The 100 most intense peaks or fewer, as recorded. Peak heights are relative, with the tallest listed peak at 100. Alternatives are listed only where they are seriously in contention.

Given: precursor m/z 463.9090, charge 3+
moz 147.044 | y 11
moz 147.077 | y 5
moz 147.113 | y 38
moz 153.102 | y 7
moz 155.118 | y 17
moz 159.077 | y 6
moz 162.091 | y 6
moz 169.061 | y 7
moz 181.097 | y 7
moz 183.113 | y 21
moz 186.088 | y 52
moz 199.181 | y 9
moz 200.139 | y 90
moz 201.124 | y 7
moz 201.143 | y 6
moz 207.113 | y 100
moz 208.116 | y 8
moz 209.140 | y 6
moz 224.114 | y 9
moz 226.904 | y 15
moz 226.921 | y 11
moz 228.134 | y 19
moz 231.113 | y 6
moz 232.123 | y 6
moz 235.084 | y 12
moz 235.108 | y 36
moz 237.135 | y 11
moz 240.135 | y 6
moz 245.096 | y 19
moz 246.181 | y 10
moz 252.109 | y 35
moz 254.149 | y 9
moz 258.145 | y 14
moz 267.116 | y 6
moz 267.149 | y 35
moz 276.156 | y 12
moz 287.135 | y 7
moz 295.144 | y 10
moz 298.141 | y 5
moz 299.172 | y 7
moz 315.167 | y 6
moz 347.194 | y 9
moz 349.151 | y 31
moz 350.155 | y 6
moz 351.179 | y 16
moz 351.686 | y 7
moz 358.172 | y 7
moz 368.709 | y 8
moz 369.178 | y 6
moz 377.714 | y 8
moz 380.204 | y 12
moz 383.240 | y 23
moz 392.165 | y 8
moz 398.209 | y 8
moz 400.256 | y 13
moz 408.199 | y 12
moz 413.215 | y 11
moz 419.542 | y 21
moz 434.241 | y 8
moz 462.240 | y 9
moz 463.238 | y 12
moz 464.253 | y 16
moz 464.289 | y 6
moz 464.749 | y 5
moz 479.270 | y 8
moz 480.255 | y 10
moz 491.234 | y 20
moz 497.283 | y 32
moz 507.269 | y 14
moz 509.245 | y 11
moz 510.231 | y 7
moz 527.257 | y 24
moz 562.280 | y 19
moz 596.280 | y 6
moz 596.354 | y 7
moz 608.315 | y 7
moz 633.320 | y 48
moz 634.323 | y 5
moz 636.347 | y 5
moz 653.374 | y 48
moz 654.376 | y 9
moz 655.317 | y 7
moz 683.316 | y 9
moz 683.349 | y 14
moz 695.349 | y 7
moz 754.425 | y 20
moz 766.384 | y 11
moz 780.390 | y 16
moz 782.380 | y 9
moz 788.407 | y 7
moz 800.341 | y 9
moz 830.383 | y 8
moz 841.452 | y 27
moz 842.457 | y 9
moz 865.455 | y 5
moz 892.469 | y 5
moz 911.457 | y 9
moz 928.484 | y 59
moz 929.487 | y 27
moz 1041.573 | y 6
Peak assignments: 207.113 -> a2 | 928.484 -> y9 | 653.374 -> y6 | 147.113 -> y1 | 235.108 -> b2 | 497.283 -> y4 | 349.151 -> b3 | 929.487 -> y9+i | 841.452 -> y8 | 383.240 -> y3 | 754.425 -> y7 | 351.179 -> internal VNH | 258.145 -> internal TGV | 408.199 -> internal GVNH | 246.181 -> y2 | 480.255 -> y4-NH3 | 654.376 -> y6+i | 462.240 -> b4 | 911.457 -> y9-NH3 | 842.457 -> y8+i | 479.270 -> y4-H2O | 368.709 -> y7-H2O^2 | 377.714 -> y7^2 | 208.116 -> a2+i | 434.241 -> a4 | 299.172 -> internal ANI | 596.354 -> y5 | 1041.573 -> y10 | 240.135 -> internal TGV-H2O | 350.155 -> b3+i | 315.167 -> internal NIS | 636.347 -> y6-NH3
Interpretation: YANISSTGVNHVK (high)
PTMs: none | Elemental formula: C60H96N18O20 | Monoisotopic mass: 1388.7048 Da | Residues whose order the peaks leave open: Y1-A2

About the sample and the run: The sample was taken from Doryteuthis pealeii. The study examines how extensive ADAR-mediated RNA editing in the squid Doryteuthis pealeii diversifies its proteome. Recoded peptides were measured by quantitative proteomics, together with acetylation, ADP-ribosylation and ubiquitin enrichments and matching abundance runs, to assess effects on protein stability, localization, modifications and activity. The digest was prepared with trypsin. Recorded with HCD fragmentation (instrument: Orbitrap Exploris 480).